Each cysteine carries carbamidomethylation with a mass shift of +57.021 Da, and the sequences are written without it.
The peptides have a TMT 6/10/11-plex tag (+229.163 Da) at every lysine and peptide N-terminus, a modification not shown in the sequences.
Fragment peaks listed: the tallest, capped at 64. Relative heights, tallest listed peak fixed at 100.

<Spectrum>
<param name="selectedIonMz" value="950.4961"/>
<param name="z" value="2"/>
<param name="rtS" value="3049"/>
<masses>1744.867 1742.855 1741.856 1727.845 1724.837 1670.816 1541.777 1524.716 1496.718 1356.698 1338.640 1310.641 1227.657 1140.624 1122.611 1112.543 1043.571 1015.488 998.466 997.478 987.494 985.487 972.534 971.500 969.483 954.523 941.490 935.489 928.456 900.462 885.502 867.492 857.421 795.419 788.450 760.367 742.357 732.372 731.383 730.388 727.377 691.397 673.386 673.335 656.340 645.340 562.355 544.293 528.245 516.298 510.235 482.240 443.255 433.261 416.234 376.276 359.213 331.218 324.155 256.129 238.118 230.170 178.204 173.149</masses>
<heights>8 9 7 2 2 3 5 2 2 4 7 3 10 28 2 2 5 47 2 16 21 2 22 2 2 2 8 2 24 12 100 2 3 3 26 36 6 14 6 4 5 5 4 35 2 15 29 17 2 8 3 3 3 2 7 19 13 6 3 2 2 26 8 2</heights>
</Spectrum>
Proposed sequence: EGQESPASPPEWK
Est. probability: 99%
Molecular formula: C79[13C]8H132N18[15N]2O27; Calculated monoisotopic mass: 1898.9780 Da; Precursor mass error: -0.2 ppm; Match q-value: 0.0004; Protein match: Dimethylglycine dehydrogenase, mitochondrial (Dmgdh, Q9DBT9); Residues: 28-40; Taxon: Mus musculus; Measured neutral mass: 1898.978 Da; Order not fixed by the main ion series: none
Peak assignments:
376.276  y1
562.355  y2
691.397  y3
788.450  y4
885.502  y5
972.534  y6
1043.571  y7
1140.624  y8
1227.657  y9
1356.698  y10
1541.777  y12
359.213  b1
416.234  b2
544.293  b3
673.335  b4
760.367  b5
857.421  b6
928.456  b7
1015.488  b8
1112.543  b9
1338.640  b11
1524.716  b12
673.386  y3-H2O
867.492  y5-H2O
954.523  y6-H2O
1122.611  y8-H2O
742.357  b5-H2O
997.478  b8-H2O
998.466  b8-NH3
331.218  a1
516.298  a3
645.340  a4
732.372  a5
900.462  a7
987.494  a8
1310.641  a11
1496.718  a12
941.490  parent-H2O^2
238.118  internal-SPA-H2O
256.129  internal-SPA
324.155  internal-PPE
510.235  internal-PPEW
230.170  whole tag

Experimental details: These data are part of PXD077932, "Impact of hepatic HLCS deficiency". Source species: Mus musculus. Conditions of this sample: run type: fraction series; material: liver; genotype: Hlcs floxed; time: 24 h fasted; tmt mix: eGFP-injected control and iCre-injected Hlcs liver knockout; fraction: 19. Enzymatic digestion was performed using trypsin. The instrument in this experiment was Orbitrap Fusion Lumos; ions were fragmented by HCD.